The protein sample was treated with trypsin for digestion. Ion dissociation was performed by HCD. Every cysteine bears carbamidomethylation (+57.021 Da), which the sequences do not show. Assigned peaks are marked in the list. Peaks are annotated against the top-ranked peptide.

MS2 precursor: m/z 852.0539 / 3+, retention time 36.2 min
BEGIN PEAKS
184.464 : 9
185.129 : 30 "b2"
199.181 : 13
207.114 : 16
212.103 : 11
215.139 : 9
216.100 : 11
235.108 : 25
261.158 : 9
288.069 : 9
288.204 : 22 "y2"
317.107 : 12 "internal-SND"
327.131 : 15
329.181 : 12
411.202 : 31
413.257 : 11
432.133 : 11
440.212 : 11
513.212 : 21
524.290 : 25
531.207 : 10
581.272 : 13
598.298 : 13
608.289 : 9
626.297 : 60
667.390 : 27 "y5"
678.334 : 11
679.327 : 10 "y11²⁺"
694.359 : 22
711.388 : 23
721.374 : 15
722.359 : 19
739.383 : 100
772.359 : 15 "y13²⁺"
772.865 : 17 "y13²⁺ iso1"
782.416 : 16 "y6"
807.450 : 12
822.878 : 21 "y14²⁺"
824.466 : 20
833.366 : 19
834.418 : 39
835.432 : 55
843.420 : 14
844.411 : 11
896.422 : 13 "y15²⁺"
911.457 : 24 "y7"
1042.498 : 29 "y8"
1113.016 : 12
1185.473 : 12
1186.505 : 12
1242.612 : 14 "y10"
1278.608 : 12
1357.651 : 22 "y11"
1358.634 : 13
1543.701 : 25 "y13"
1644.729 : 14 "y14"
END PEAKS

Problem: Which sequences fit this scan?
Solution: AIFSNDDFTGEDSLMEDHLELR (0.99)

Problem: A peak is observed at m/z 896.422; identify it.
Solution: m/z 896.422, ion y15²⁺, the last 15 residues (FTGEDSLMEDHLELR), charge 2+.

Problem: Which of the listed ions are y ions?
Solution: y2, y5, y6, y7, y8, y10, y11, y13, y14 and y15.

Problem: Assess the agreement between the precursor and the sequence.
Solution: The calculated m/z comes out at 852.0516, for an error of +2.7 ppm.